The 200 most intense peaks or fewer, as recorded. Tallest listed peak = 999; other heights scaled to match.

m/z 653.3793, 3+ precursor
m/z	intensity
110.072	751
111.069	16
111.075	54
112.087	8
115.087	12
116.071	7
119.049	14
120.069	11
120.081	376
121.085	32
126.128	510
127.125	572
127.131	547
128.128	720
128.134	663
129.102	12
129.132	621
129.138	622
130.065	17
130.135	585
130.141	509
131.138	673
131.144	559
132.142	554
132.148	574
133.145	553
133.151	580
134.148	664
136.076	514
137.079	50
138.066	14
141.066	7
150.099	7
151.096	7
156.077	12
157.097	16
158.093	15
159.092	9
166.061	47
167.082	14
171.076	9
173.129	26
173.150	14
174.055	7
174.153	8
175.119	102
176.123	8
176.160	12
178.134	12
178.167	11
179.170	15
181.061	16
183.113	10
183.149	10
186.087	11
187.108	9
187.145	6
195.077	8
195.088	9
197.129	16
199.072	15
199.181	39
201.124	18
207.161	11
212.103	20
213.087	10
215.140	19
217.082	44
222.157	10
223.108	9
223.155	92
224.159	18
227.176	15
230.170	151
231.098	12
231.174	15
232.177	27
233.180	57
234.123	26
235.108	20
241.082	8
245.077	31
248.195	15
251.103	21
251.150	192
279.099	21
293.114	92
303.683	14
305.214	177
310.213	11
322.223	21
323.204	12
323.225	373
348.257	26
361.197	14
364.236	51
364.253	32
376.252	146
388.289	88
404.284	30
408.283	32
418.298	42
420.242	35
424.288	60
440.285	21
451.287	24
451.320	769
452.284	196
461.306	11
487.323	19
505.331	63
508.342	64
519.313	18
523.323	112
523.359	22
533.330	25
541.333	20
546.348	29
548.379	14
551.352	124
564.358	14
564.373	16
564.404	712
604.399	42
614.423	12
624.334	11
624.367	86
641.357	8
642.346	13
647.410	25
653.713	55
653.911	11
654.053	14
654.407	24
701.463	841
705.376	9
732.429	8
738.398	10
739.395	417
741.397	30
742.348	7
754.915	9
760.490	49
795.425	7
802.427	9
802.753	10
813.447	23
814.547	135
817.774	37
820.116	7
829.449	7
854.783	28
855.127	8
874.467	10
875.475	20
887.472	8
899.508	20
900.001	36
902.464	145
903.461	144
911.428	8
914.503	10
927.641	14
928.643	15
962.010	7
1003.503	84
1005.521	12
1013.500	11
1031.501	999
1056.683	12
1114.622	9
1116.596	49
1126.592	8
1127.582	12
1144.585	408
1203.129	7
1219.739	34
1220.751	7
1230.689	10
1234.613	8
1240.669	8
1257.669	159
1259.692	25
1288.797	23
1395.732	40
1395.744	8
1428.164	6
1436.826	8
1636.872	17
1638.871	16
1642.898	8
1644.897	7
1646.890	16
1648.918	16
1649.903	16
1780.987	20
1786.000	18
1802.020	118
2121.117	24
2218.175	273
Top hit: [TMTpro]-AFTDYEIIHLK[TMTpro]
Match confidence: 99%
PTMs: a TMTpro tag on the N-terminus and a TMTpro tag on K11; Formula: C80[13C]14H146N16[15N]4O24; Calculated monoisotopic mass: 1957.1170 Da; Explained intensity: 82%; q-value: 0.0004; From protein: EGF domain-specific O-linked N-acetylglucosamine transferase (EOGT, A0A9F2R4B8); Position in protein: 299-309; Measured neutral mass: 1957.116 Da
Peak annotations: 110.072 = H immonium, 111.075 = H immonium 13C, 120.081 = F immonium, 121.085 = F immonium 13C, 126.128 = reporter ion, 127.125 = reporter ion, 127.131 = reporter ion, 128.128 = reporter ion, 128.134 = reporter ion, 129.132 = reporter ion, 129.138 = reporter ion, 130.135 = reporter ion, 130.141 = reporter ion, 131.138 = reporter ion, 131.144 = reporter ion, 132.142 = reporter ion, 132.148 = reporter ion, 133.145 = reporter ion, 133.151 = reporter ion, 134.148 = reporter ion, 136.076 = Y immonium, 137.079 = Y immonium 13C, 199.072 = internal TD-H2O, 199.181 = internal II-CO, 217.082 = internal TD, 223.155 = internal IH-CO, 224.159 = internal IH-CO 13C, 227.176 = internal II, 251.103 = internal DY-CO, 251.150 = internal IH, 279.099 = internal DY, 293.114 = internal YE, 305.214 = whole tag, 348.257 = a1, 364.236 = internal IIH, 376.252 = b1, 451.320 = y1, 523.323 = b2, 564.404 = y2, 624.367 = b3, 701.463 = y3, 739.395 = b4, 814.547 = y4, 874.467 = a5, 902.464 = b5, 903.461 = b5 13C, 1003.503 = a6, 1013.500 = b6-H2O, 1031.501 = b6, 1056.683 = y6, 1116.596 = a7, 1144.585 = b7, 1219.739 = y7, 1220.751 = y7 13C, 1257.669 = b8

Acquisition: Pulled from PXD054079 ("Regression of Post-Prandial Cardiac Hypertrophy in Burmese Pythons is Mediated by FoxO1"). Sample source (organism): Python bivittatus. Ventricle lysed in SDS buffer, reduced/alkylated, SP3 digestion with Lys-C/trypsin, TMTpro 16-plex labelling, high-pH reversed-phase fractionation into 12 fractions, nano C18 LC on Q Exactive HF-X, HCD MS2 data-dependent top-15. Proteins were subjected to digestion with trypsin. Spectrometer: Q Exactive HF-X. Fragment m/z values are singly charged equivalents where a charge could be assigned, and as recorded otherwise.